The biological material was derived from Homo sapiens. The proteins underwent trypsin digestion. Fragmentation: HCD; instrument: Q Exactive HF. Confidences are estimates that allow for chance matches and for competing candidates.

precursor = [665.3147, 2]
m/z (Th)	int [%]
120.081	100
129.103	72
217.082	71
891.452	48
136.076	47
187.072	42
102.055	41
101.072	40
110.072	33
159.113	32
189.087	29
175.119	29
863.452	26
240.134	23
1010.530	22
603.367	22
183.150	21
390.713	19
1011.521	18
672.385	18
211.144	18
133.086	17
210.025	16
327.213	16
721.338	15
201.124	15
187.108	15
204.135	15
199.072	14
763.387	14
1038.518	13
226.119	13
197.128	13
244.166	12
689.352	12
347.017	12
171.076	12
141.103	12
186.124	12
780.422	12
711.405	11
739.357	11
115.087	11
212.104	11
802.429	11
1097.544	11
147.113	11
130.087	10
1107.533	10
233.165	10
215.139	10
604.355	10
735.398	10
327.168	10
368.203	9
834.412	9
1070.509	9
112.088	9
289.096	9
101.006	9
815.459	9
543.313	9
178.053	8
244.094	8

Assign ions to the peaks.
101.072 = imm. Q; 102.055 = imm. E; 112.088 = imm. R-NH3; 120.081 = imm. F; 136.076 = imm. Y; 187.072 = y2-H2O; 327.213 = b3; 603.367 = b5; 735.398 = a6; 763.387 = b6; 863.452 = a7; 891.452 = b7; 1038.518 = b8; 1107.533 = b9-H2O

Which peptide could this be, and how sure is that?
* LGRLYC[Carbamidomethyl]QFSEG (99%)